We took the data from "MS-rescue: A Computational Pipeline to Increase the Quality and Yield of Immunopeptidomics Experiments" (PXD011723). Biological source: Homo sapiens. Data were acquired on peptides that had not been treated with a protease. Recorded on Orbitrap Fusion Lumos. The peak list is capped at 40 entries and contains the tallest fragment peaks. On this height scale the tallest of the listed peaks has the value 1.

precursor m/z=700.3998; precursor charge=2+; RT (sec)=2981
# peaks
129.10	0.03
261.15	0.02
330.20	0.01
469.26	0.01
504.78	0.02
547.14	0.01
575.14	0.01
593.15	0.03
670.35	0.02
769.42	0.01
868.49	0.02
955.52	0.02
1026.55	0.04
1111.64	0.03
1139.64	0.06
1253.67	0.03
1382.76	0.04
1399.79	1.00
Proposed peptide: RVIEGDVVSALNK (confidence 99%)
Chemical formula: C60H106N18O20
Intensity explained: 92%
Species: Homo sapiens
Precursor neutral mass: 1398.785 Da
Order not fixed by the main ion series: R1-D6
What each peak is:
m/z 129.10: y1-H2O
m/z 261.15: y2
m/z 469.26: b9-H2O++
m/z 504.78: b10-H2O++
m/z 670.35: b6
m/z 769.42: b7
m/z 868.49: b8
m/z 955.52: b9
m/z 1026.55: b10
m/z 1111.64: a11
m/z 1139.64: b11
m/z 1253.67: b12
m/z 1399.79: precursor